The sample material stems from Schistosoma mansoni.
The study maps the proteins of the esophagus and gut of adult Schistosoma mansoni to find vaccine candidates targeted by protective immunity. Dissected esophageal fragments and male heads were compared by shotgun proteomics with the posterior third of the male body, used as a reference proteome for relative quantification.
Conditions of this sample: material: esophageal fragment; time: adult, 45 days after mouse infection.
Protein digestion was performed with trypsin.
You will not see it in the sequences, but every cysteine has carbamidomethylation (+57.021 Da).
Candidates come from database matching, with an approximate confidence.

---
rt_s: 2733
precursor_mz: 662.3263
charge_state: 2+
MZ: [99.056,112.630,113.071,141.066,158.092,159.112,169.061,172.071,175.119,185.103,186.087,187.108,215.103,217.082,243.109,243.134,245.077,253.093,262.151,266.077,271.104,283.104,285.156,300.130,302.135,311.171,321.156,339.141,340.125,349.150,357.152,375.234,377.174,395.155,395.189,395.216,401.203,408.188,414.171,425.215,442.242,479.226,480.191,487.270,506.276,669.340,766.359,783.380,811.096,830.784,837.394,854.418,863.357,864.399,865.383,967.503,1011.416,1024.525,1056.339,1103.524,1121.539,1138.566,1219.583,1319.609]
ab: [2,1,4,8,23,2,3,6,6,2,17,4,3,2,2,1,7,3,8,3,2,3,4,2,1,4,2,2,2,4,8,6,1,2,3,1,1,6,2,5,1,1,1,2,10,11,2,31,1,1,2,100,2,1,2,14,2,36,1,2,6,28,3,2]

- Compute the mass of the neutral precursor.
  From (m/z − 1.00728) × 2 we get 1322.638 Da.

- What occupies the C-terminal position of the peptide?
  Arginine (R)

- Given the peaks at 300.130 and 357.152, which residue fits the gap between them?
  The step is 57.022; glycine (G) has residue mass 57.021 and matches it.

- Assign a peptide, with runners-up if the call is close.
  * NANGIANYMISR - confident

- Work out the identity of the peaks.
  y1 at 175.119, y2 at 262.151, y3 at 375.234, y4 at 506.276, y5 at 669.340, y6 at 783.380, y7 at 854.418, y8 at 967.503, y9 at 1024.525, y10 at 1138.566, b2 at 186.087, b3 at 300.130, b4 at 357.152, y6-NH3 at 766.359, y7-NH3 at 837.394, y10-NH3 at 1121.539, b2-NH3 at 169.061, b3-NH3 at 283.104, b4-H2O at 339.141, b4-NH3 at 340.125, a2 at 158.092, internal NG at 172.071, internal ANG at 243.109, internal NGI at 285.156, internal ANY at 349.150, internal ANYM at 480.191

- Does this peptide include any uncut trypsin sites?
  No missed cleavages.